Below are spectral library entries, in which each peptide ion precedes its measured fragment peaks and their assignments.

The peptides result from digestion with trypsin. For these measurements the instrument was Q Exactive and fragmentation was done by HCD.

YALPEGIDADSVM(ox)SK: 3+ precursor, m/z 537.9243
<peaks>
284.124 100 (internal PEG)
682.308 75 (y6)
235.108 71 (b2)
381.181 67 (y3)
567.280 59 (y5)
631.308 55 (b6)
868.373 54 (y8)
136.076 51 (imm Y)
178.053 51
227.103 50 (internal PE)
804.373 49 (y8-64)
159.077 46 (internal EG-28)
618.310 44 (y6-64)
512.237 43 (internal PEGID)
207.112 40 (a2)
753.342 36 (y7)
187.072 35 (internal EG)
603.313 33 (a6)
210.026 31
169.133 29
317.181 29 (y3-64)
689.342 27
130.098 27
480.249 27 (y4)
503.283 25 (y5-64)
143.118 24 (internal GI-28)
199.107 23 (internal PE-28)
234.146 22 (y2)
369.215 18
397.209 18 (internal LPEG)
518.227 16
348.192 14 (b3)
129.102 14 (y1-18)
707.907 13
613.298 13 (b6-18)
664.298 12 (y6-18)
171.113 12 (internal GI)
229.119 12 (internal ID)
786.366 11
147.113 11 (y1)
235.082 11
416.250 11 (y4-64)
447.191 11
371.122 11
211.144 10 (internal LP)
102.055 10 (imm E)
286.139 10 (internal GID)
686.398 10
632.794 10 (y12^2)
974.469 9
147.840 9
115.086 9
707.388 9
130.087 9 (y1-17)
363.169 9 (y3-18)
302.098 9 (internal DAD)
598.848 9
302.135 9 (internal DSV)
419.197 8
303.172 8
216.136 8 (y2-18)
160.043 8
699.389 8
490.231 8
</peaks>
Estimated confidence: 0.99

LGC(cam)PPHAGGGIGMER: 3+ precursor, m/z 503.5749
<peaks>
589.789 100 (y12^2)
492.737 59 (y10^2)
847.415 57 (y9)
133.043 52 (imm C(cam))
110.071 47 (imm H)
776.378 46 (y8)
136.076 37
541.263 33 (y11^2)
1081.511 33 (y11)
984.458 22 (y10)
120.081 20
235.118 19 (internal PH)
171.113 19 (b2)
175.120 18 (y1)
299.060 18
129.103 18
497.732 18
351.994 17
331.143 17 (b3)
157.133 17
965.501 14
394.003 14
143.118 14 (a2)
848.406 13
580.787 13 (y12-18^2)
218.059 13 (internal GC(cam))
1178.579 13 (y12)
334.139 13
166.062 12
698.320 12 (y14^2)
1289.562 12
147.113 11
201.124 11
492.222 11 (y4)
964.497 11
467.722 10
211.876 10
217.136 9
178.054 9
102.056 9 (imm E)
209.104 9 (internal HA)
403.209 8 (internal PPHA)
441.426 8
104.495 8
</peaks>
Estimated confidence: 0.99

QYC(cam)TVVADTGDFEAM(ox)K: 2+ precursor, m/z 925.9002
<peaks>
1199.510 100 (y11)
1100.450 93 (y10)
1135.518 87 (y11-64)
427.162 82
264.134 82 (a2)
1036.445 69
247.108 64
178.053 60
1029.408 57 (y9)
133.043 53 (imm C(cam))
518.171 50
850.393 49 (y8-64)
292.130 49 (b2)
617.236 48
294.149 47 (y2)
445.174 46
965.413 41 (y9-64)
452.159 40 (b3)
536.185 39 (b4-17)
535.196 39 (b4-18)
435.137 39 (b3-17)
914.388 35 (y8)
365.183 34 (y3)
136.076 32 (imm Y)
885.399 31
1298.581 31 (y12)
491.191 30
634.267 29 (b5-18)
246.125 28
274.121 28 (b2-18)
910.520 26
494.235 26 (y4)
253.694 25
1590.542 25
735.297 25
1116.950 24
159.576 24
749.339 24 (y7-64)
1335.628 23 (y13-64)
1295.813 23
116.737 21
</peaks>
Estimated confidence: 0.99

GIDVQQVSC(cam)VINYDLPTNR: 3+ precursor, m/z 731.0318
<peaks>
210.025 100
487.262 67 (y4)
600.348 56 (y5)
992.481 49 (y8)
715.371 36 (y6)
878.437 25 (y7)
286.139 20 (b3)
143.118 18 (a2)
1105.565 17 (y9)
136.076 16 (imm Y)
178.054 15
470.234 11 (y4-17)
228.134 11 (internal VQ)
244.135 11 (y4^2)
975.459 10 (y8-17)
171.113 10 (b2)
740.391 10 (b7)
385.207 10 (b4)
187.108 9 (internal VS)
248.070 8 (internal SC(cam))
1086.527 7 (b10)
347.139 7 (internal VSC(cam))
570.284 7
175.118 7 (y1)
1088.518 7
250.118 6 (internal NY-28)
278.114 6 (internal NY)
339.168 6
256.130 6
641.324 6 (b6)
257.124 6 (internal QQ)
133.043 6 (imm C(cam))
583.325 5 (y5-17)
356.192 5 (internal VQQ)
513.268 5 (b5)
880.457 5
357.216 5 (a4)
471.228 5
303.411 5
1116.543 5
192.013 4
329.128 4 (internal VSC(cam)-18)
976.448 4
343.166 4
160.041 4
469.248 4 (y4-18)
418.567 4
341.144 4
722.381 4 (b7-18)
128.770 4
312.040 4
101.072 4 (imm Q)
624.283 4
355.521 4
233.093 3
106.217 3
161.253 3
</peaks>
Estimated confidence: 0.99